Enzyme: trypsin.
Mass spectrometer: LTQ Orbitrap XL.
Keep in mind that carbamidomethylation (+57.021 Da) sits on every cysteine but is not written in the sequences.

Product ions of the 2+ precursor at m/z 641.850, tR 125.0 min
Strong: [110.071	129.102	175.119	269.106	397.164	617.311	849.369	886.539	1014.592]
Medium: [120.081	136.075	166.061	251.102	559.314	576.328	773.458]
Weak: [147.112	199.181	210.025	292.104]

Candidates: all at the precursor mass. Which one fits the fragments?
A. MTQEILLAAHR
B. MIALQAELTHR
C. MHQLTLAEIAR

C. Matches among the b and y ions: 2 for A, 2 for B and 8 for C.

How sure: 99%
Ions assigned: {"175.119": "y1", "559.314": "y5", "773.458": "y7", "886.539": "y8", "1014.592": "y9", "576.328": "y10^2", "269.106": "b2", "397.164": "b3", "110.071": "H immonium"}